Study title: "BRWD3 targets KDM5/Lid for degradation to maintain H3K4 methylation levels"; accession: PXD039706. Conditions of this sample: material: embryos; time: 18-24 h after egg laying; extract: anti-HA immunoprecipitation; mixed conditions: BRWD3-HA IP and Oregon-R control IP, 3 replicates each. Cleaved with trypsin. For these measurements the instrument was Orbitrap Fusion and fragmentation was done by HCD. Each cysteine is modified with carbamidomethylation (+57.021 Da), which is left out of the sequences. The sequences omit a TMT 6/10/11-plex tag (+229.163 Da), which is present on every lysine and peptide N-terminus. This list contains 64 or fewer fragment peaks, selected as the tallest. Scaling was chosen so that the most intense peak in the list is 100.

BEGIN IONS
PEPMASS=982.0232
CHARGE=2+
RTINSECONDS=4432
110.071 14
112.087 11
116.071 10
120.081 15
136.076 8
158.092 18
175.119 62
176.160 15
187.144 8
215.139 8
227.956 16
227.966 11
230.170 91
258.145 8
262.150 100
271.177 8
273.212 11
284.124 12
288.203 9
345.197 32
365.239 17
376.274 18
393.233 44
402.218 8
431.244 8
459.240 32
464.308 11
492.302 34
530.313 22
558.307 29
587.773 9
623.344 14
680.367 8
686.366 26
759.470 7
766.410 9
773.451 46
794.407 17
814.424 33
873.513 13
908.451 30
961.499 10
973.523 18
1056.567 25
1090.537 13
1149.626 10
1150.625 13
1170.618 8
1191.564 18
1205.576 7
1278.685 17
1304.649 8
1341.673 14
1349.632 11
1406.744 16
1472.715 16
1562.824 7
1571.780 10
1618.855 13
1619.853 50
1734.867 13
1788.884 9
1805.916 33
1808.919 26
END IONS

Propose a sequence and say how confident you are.
DGGVQQFENSGLLTLR
Confidence: high

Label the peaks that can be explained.
mz,ion
112.087,Imm-R-NH3
120.081,Imm-F
158.092,y1-NH3
175.119,y1
230.170,whole tag
258.145,internal-SGL
271.177,y2-NH3
288.203,y2
345.197,b1
402.218,b2
431.244,a3
459.240,b3
530.313,a4
558.307,b4
686.366,b5
759.470,y7
814.424,b6
873.513,y8
961.499,b7
1090.537,b8
1149.626,y10
1150.625,y10 isotope
1618.855,y15

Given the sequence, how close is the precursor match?
The error is -2.8 ppm, given a calculated m/z of 982.0259.